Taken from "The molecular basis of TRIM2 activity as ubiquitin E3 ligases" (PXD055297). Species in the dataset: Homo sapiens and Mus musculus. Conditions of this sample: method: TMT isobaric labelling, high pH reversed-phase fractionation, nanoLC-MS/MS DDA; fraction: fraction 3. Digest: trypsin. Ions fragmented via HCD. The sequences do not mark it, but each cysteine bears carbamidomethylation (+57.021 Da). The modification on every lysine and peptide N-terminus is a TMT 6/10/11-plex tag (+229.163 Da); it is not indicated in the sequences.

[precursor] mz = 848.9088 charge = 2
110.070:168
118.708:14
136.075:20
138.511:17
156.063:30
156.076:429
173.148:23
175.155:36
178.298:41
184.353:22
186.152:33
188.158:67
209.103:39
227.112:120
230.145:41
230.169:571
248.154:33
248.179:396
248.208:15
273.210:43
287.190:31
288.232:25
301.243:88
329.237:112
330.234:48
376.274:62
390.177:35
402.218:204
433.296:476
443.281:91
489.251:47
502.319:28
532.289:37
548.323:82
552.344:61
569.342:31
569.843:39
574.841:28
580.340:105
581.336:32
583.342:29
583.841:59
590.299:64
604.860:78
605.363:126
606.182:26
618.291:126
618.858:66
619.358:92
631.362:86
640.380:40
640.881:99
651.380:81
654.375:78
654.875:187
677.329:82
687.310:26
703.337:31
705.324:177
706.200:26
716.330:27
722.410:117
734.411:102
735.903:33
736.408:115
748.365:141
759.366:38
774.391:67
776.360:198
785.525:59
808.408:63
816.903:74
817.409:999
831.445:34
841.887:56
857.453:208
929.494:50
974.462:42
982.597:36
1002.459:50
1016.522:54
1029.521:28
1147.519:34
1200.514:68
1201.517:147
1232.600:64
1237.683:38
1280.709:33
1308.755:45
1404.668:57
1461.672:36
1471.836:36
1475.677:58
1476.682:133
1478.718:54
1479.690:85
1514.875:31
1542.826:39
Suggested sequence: GDSESAPEM[Oxidation]DGK (confidence 99%)
Modifications: oxidation on M9
Monoisotopic mass: 1695.8027 Da
Bonds covered: 10 of 11
Measured neutral mass: 1695.803 Da
Assigned peaks:
230.169: whole tag
433.296: y2
857.453: y6-CH4SO
402.218: b2
776.360: b6
705.324: b5
748.365: a6
618.291: b4
631.362: y4-CH4SO
677.329: a5
548.323: y3
816.903: prec-CH4SO²⁺
1200.514: b10-CH4SO
590.299: a4
376.274: y1
1002.459: b8
489.251: b3
974.462: a8
287.190: b1
687.310: b5-H2O